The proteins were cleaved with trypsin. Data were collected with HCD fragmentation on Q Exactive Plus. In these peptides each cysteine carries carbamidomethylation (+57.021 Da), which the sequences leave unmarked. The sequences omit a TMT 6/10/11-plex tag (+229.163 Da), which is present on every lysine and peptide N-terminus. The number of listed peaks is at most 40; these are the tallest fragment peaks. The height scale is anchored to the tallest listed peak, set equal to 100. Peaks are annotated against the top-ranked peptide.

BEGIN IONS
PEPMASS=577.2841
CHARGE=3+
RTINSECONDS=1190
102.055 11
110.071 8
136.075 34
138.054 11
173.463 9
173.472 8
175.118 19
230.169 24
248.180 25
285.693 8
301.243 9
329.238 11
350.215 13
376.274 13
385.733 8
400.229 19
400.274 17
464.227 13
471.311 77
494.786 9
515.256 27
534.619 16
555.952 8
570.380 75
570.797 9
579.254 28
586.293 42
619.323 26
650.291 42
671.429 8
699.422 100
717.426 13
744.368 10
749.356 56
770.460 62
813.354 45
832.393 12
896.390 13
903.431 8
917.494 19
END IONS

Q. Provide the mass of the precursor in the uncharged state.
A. Evaluating 3 × (m/z − 1.00728) gives 1728.830 Da.

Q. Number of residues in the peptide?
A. 14 residues long.

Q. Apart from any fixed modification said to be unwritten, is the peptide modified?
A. Yes, it bears oxidation on M7 and oxidation on M11.

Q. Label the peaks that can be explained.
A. 175.118 y1 +R, 464.227 y4 +M[Oxidation]AA, 579.254 y5 +D, 650.291 y6 +A, 813.354 y7 +Y, 329.238 b1 +V, 400.274 b2 +A, 471.311 b3 +A, 570.380 b4 +V, 699.422 b5 +E, 770.460 b6 +A, 917.494 b7 +M[Oxidation], 400.229 y4-CH4SO, 515.256 y5-CH4SO, 586.293 y6-CH4SO, 749.356 y7-CH4SO, 896.390 y8-CH4SO, 301.243 a1, 671.429 a5, 555.952 prec-CH4SO^3, 102.055 E immonium, 136.075 Y immonium, 230.169 intact tag

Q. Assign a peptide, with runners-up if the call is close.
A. VAAVEAM[Oxidation]YADM[Oxidation]AAR, probability 99%

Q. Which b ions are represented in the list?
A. b1, b2, b3, b4, b5, b6 and b7.

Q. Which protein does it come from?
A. 60S ribosomal protein L20 (CTHT_0056900, G0SCE2, Chaetomium thermophilum), residues 100 to 113.

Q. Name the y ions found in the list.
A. y1, y4, y5, y6 and y7.